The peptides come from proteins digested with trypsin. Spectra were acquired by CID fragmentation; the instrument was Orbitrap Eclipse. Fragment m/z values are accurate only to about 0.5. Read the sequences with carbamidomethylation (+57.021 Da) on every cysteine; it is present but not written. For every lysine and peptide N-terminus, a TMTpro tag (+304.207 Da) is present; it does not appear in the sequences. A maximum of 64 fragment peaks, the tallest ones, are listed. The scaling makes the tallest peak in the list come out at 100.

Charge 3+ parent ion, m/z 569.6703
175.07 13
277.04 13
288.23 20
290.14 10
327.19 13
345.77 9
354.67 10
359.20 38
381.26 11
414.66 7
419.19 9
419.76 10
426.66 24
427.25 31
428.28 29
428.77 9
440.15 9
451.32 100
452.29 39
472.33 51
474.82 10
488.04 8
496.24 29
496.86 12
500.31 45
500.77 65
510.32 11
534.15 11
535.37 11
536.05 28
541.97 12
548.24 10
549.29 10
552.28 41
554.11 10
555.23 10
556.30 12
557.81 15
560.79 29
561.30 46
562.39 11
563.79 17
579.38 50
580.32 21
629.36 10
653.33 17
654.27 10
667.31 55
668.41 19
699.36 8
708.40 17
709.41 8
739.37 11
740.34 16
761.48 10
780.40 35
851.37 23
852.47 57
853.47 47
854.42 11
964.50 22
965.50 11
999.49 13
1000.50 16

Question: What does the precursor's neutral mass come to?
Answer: Evaluating 3 × (m/z − 1.00728) gives 1705.989 Da.

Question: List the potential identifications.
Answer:
  VATYLFEQK	confident

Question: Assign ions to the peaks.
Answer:
427.25: b5^2+
451.32: y1
452.29: y1 isotope
500.77: b6^2+
561.30: y2-H2O
562.39: y2-H2O isotope
563.79: precursor-H2O^3+
579.38: y2
580.32: y2 isotope
708.40: y3
709.41: y3 isotope
739.37: b4
852.47: b5
999.49: b6

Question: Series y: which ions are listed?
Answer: y1, y2 and y3.